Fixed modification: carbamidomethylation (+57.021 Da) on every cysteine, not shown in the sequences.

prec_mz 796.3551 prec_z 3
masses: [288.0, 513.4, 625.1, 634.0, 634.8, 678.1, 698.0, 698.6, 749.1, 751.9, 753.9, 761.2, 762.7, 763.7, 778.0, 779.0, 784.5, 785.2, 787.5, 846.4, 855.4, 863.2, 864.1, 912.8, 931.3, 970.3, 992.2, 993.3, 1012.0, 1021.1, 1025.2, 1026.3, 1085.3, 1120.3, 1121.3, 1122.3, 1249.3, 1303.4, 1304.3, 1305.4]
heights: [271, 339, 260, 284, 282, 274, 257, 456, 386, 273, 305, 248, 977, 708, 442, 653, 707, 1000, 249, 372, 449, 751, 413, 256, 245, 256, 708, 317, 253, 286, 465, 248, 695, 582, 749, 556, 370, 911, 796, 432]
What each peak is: 678.1 -> y6 | 749.1 -> y7 | 863.2 -> y8 | 992.2 -> y9 | 1120.3 -> y10 | 1249.3 -> y11 | 1025.2 -> b9 | 513.4 -> b9^2 | 634.0 -> b11^2 | 698.6 -> b12^2 | 762.7 -> b13^2 | 855.4 -> b15^2 | 912.8 -> b16^2 | 970.3 -> b17^2 | 1021.1 -> b18^2 | 1085.3 -> b19^2 | 1121.3 -> b20^2 | 1012.0 -> b18-18^2 | 625.1 -> b5 or y11^2 | 864.1 -> y8 13C | 993.3 -> y9 13C | 1026.3 -> b9 13C
Candidate peptides:
#1 QTEHEESLALEQENADDTEAK - 0.99
Modifications: none | Calculated monoisotopic mass: 2386.0408 Da | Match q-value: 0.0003 | Source protein: Uncharacterized protein (KP509_34G055000, A0A8T2QK62) | Protein's organism: Ceratopteris richardii | Precursor neutral mass: 2386.043 Da | Residues whose order the peaks leave open: Q1-A9

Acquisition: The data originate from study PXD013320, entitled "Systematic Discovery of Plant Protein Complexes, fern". Sample: Ceratopteris richardii. Conditions of this sample: run type: fraction series; material: frond extract; extract: native extract, size exclusion chromatography. Protein digestion was performed with trypsin. The spectra were recorded on Orbitrap Fusion. Expect fragment mass errors of up to 0.5 m/z.